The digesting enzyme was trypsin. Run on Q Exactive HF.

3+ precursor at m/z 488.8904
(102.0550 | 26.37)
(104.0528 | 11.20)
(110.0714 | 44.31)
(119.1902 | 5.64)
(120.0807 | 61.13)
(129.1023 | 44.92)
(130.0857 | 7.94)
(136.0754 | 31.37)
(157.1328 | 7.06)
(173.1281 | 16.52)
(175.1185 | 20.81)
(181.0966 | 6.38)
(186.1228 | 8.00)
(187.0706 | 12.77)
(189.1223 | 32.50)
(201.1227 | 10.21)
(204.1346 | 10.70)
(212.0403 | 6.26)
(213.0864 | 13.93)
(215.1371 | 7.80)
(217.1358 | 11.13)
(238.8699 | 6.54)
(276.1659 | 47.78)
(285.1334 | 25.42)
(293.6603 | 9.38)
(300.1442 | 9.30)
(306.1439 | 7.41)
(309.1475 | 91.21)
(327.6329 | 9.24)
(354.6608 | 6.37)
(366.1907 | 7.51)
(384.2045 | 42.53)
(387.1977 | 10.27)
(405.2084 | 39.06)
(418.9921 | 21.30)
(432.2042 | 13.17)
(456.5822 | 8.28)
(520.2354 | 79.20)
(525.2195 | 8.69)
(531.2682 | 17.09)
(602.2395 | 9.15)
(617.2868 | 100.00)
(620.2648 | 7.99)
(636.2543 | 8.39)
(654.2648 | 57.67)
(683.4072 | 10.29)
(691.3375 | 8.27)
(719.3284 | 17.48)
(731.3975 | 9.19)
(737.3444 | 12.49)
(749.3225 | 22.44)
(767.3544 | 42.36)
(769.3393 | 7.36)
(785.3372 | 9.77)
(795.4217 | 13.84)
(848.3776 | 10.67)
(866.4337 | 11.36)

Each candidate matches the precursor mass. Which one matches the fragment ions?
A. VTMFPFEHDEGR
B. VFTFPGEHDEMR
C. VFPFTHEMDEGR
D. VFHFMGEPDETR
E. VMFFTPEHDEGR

Choice D, VFHFMGEPDETR. Count of matched b and y ions: 3 for A, 1 for B, 2 for C, 10 for D and 2 for E.

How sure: 99%
Marked peaks:
mz,ion
102.06,E immonium
104.05,M immonium
110.07,H immonium
120.08,F immonium
175.12,y1
187.07,int. GE
213.09,int. PD
276.17,y2
285.13,int. FH
300.14,y5-18^2
309.15,y5^2
366.19,b3-18
384.20,b3
387.20,y3-18
405.21,y3
432.20,int. FHF
520.24,y4
531.27,b4
617.29,y5
691.34,a6
719.33,b6
785.34,y7-18
848.38,b7